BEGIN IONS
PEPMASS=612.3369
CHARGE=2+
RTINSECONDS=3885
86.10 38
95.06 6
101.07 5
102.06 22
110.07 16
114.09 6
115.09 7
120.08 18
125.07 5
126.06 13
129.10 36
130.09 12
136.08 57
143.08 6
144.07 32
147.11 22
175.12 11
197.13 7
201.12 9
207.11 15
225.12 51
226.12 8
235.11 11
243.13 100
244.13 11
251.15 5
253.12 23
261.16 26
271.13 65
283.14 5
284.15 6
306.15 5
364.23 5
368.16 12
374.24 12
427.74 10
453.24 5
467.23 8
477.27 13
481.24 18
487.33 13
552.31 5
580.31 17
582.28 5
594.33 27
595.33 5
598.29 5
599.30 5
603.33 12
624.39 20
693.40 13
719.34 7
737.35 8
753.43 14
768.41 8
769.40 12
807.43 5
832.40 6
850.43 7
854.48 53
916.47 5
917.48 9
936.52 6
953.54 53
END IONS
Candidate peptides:
1. [+42.0106]-EVVTEHLINK (more likely than not)
Ion assignments: immonium L/I at 86.10, immonium E at 102.06, immonium H at 110.07, y1-H2O at 129.10, y1-NH3 at 130.09, a1 at 144.07, y1 at 147.11, VT internal at 201.12, a2 at 243.13, HL internal at 251.15, b2-H2O at 253.12, y2 at 261.16, b2 at 271.13, HLI internal at 364.23, TEH internal at 368.16, y3 at 374.24, y7 2+ at 427.74, b4-H2O at 453.24, VTEH internal at 467.23, y8 2+ at 477.27, TEHL internal at 481.24, y4 at 487.33, b5-H2O at 582.28, p-H2O 2+ at 603.33, y5 at 624.39, b6-H2O at 719.34, b6 at 737.35, y6 at 753.43, b7 at 850.43, y7 at 854.48, y8-NH3 at 936.52, y8 at 953.54

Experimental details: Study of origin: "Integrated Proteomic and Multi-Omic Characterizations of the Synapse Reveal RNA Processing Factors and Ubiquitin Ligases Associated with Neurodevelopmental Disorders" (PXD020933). Species listed for the study: Homo sapiens and Mus musculus. Sample details: material: cortex; genotype: wild type; treatment: immunoprecipitation with anti-CUL3; time: adult; extract: immunoprecipitate. Digested with trypsin. How were the spectra acquired? On Q Exactive, using HCD.